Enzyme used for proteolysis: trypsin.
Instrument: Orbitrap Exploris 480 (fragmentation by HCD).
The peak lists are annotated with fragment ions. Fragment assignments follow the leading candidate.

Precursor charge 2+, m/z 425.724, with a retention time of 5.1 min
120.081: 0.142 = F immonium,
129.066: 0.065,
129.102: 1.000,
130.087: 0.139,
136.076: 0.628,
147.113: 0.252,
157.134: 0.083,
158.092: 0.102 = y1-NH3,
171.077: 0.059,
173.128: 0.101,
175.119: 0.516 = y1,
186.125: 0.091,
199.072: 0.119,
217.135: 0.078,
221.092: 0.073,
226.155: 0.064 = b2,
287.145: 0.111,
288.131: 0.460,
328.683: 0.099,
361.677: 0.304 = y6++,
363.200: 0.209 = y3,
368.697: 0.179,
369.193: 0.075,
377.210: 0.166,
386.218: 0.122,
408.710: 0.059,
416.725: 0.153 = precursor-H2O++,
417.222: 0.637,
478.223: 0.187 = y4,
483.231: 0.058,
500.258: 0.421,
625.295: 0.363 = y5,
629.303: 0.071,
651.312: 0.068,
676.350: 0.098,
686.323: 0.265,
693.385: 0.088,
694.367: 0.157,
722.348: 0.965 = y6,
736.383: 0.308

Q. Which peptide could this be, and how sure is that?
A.
1. KPFDSTR, probability 95%

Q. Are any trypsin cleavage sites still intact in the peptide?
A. No site was missed.

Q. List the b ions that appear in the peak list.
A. b2.

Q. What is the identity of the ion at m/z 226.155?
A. m/z 226.155 is b2: the first 2 residues (KP), charge 1+.

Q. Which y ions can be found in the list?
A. y1, y3, y4, y5 and y6.